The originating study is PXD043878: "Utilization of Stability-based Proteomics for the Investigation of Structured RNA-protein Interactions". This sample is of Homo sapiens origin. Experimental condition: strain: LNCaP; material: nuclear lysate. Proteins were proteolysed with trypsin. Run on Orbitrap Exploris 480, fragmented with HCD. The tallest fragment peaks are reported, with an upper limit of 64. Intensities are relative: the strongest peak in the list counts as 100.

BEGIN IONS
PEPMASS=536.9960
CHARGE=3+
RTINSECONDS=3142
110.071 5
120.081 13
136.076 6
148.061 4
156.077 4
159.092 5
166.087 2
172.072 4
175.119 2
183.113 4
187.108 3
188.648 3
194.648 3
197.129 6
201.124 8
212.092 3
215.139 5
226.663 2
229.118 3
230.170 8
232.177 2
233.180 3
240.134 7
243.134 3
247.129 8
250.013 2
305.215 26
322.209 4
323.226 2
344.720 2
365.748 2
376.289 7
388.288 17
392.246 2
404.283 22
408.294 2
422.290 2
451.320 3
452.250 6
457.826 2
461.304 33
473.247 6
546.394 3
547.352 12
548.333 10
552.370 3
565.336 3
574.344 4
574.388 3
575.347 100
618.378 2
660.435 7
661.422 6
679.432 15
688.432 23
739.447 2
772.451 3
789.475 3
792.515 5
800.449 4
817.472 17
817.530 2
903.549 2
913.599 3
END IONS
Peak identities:
172.07	int. GN
215.14	int. IE-CO
229.12	y2-H2O
243.13	int. IE
247.13	y2
305.22	whole tag
376.29	a1
404.28	b1
461.30	b2
546.39	int. IK[+304.2071]
547.35	a3
548.33	int. K[+304.2071]D
575.35	b3
660.44	a4
661.42	y3-H2O
679.43	y3
688.43	b4
739.45	b8^2
789.48	a5
792.52	y4
800.45	b5-NH3
817.47	b5
903.55	y5-H2O
Top hit: [+304.2071]-VGNIEIK[+304.2071]DL
Confidence: 99%
Also possible: none close
Mods: a TMTpro tag on the N-terminus and a TMTpro tag on K7
Formula: C60[13C]14H127N13[15N]4O21
Monoisotopic mass: 1607.9744 Da
Precursor error: -5.1 ppm
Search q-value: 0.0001
Precursor neutral mass: 1607.966 Da
Cleavage: one end was not made by the enzyme